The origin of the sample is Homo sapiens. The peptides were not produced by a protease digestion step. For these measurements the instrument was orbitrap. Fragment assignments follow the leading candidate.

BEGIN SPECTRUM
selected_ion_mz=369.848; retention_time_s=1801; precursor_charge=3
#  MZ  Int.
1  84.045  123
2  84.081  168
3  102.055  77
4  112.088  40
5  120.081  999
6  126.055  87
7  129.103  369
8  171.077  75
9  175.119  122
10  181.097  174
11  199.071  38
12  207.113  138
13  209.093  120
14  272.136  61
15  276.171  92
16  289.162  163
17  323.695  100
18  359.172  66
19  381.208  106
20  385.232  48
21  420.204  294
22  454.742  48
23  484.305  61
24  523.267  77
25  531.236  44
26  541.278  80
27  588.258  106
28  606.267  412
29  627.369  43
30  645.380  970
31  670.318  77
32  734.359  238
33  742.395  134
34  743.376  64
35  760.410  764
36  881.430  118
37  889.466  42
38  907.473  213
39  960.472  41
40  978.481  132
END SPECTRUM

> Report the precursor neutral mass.
1106.522 Da, which is the difference m/z − 1.00728 multiplied by 3.

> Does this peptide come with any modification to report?
No, there is none to report.

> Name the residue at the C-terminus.
Arginine, written R.

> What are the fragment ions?
175.119,y1
289.162,y2
420.204,y3
606.267,y5
734.359,y6
881.430,y7
978.481,y8
272.136,y2-NH3
531.236,y4-H2O
588.258,y5-H2O
359.172,y6-NH3++
960.472,y8-H2O
209.093,b2-H2O
541.278,b5-H2O
670.318,b6-H2O
102.055,a1
276.171,internal-FK
84.045,E-H2O immonium
84.081,K-NH3 immonium
112.088,R-NH3 immonium
120.081,F immonium

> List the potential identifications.
* EPFKGEMNR (99%)